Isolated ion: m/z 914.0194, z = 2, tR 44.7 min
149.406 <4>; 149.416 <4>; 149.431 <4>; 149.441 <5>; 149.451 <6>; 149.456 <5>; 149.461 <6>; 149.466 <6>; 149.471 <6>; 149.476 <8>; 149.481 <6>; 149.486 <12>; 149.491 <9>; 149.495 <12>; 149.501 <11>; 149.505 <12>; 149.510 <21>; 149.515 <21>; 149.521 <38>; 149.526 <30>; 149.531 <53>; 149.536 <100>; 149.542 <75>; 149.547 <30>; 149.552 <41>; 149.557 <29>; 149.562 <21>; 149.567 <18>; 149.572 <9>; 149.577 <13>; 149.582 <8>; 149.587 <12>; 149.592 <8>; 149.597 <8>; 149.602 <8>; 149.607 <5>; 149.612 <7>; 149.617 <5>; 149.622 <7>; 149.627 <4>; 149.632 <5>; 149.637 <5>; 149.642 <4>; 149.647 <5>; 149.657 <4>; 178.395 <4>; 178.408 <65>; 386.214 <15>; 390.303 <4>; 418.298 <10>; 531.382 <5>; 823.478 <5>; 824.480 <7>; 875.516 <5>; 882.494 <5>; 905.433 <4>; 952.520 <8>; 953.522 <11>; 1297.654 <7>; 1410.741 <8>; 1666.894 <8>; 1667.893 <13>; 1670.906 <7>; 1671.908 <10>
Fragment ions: 386.214 -> y4, 390.303 -> a1, 418.298 -> b1, 531.382 -> b2, 823.478 -> y9, 875.516 -> b5, 952.520 -> y10
Best match: [TMTpro]-LLTQDEGPALVPGGR - 90%
Formula: C74[13C]7H136N20[15N]2O25
Calculated mass: 1826.0223 Da
Bonds covered: 5 of 14
Stretches of unproven order: T3-D5, G7-V11, P12-R15

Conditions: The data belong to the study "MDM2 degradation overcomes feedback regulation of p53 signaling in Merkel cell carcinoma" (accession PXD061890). The analysed material came from Homo sapiens. Digestion: trypsin. Precursors were fragmented using HCD; instrument: Orbitrap Fusion Lumos.